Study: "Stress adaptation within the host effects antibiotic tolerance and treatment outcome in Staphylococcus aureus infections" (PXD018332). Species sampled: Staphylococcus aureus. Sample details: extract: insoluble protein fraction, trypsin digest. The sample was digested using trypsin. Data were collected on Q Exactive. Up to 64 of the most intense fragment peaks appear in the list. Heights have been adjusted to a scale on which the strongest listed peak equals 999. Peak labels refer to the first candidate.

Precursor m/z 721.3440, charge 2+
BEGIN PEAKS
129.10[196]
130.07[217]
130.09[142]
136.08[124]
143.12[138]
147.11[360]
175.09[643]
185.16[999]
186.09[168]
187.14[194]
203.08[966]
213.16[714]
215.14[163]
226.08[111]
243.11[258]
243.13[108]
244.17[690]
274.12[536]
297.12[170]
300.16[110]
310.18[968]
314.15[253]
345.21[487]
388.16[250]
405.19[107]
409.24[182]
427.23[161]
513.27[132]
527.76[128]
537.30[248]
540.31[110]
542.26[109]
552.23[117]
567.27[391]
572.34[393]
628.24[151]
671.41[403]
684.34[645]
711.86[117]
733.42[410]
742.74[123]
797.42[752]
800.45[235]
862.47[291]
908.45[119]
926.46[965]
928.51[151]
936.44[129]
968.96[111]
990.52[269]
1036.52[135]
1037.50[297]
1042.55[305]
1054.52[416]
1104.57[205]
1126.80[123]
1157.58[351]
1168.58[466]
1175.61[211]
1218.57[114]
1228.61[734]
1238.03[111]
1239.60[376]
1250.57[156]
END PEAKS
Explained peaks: y1 at 147.11, y2 at 310.18, y3 at 409.24, y4 at 537.30, y5 at 684.34, y6 at 797.42, y7 at 926.46, y8 at 1054.52, y8²⁺ at 527.76, y10 at 1239.60, b2 at 203.08, b3 at 274.12, b4 at 388.16, y1-H2O at 129.10, y1-NH3 at 130.09, y6-CH4SO at 733.42, y7-CH4SO at 862.47, y7-H2O at 908.45, y8-CH4SO at 990.52, y8-H2O at 1036.52, y8-NH3 at 1037.50, y9-CH4SO at 1104.57, y10-CH4SO at 1175.61, b6-NH3 at 628.24, a2 at 175.09, internal-AN at 186.09, internal-EL-CO at 215.14, internal-NQ at 243.11, internal-EL at 243.13, internal-ANQ at 314.15, Y immonium at 136.08
First choice: MAANQELM[+15.9949]QVYK, probability 0.99
Intensity explained: 55%
Cleavages seen: 10 of 11
Taxon: Staphylococcus aureus
Precursor neutral mass: 1440.673 Da
Order not shown by the fragments: M1-A2
Another precursor seems to contribute: VLADNQEVNLTPK [z=2] - b2 at 213.16, y2 at 244.17, y3 at 345.21, b5 at 513.27, y5 at 572.34, y6 at 671.41, y7 at 800.45, y8 at 928.51, y9 at 1042.55, y10 at 1157.58, y11 at 1228.61